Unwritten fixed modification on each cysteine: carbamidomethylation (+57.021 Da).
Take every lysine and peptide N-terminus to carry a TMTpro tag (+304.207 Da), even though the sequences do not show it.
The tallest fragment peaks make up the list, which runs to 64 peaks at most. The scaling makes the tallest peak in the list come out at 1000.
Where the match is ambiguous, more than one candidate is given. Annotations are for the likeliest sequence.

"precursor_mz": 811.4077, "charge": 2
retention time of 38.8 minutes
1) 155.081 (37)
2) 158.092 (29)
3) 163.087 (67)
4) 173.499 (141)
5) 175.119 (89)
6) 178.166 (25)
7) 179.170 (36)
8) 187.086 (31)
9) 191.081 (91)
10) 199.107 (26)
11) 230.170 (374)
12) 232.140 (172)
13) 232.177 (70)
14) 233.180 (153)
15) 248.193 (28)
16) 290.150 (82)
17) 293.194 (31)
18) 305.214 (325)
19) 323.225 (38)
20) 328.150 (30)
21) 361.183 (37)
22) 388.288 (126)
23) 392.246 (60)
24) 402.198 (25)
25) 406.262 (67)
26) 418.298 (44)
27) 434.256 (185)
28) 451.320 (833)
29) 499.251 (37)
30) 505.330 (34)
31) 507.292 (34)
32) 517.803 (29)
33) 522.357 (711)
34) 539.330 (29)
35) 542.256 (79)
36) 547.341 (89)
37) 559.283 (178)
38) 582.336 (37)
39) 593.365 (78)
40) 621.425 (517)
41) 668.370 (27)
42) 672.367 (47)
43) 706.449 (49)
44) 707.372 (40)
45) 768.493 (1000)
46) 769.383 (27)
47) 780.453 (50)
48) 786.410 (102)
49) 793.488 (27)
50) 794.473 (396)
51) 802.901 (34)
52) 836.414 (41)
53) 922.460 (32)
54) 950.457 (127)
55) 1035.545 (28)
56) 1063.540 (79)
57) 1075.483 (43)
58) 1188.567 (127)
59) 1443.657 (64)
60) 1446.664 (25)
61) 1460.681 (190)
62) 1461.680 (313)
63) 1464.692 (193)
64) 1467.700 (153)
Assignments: 158.092: y1-NH3 | 175.119: y1 | 232.140: y2 | 305.214: cleaved tag | 361.183: y3 | 406.262: a1 | 434.256: b1 | 542.256: y5-NH3 | 547.341: b2 | 559.283: y5 | 672.367: y6 | 707.372: b3 | 769.383: y7-NH3 | 786.410: y7 | 802.901: prec-NH3^2+ | 836.414: b4 | 922.460: a5 | 950.457: b5 | 1035.545: a6 | 1063.540: b6 | 1075.483: y9 | 1188.567: y10
Assignment: ELCENLPTEGR [90%]
Modifications: only the fixed ones
Formula: C61[13C]7H113N17[15N]2O24S
Calculated monoisotopic mass: 1620.8102 Da
Mass error: -5.8 ppm
Cleavages seen: 9 of 10
Source protein: Serine/threonine-protein phosphatase 2A 65 kDa regulatory subunit A beta isoform (Ppp2r1b, Q4QQT4)
Location: 320-330
Order not shown by the fragments: P7-T8

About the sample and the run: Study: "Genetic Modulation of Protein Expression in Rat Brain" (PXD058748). Origin (species): Rattus norvegicus. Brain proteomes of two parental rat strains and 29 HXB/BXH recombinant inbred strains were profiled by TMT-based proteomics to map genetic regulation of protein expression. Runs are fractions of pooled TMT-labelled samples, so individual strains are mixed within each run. Digestion: trypsin. MS/MS on Orbitrap Fusion, fragmentation by HCD.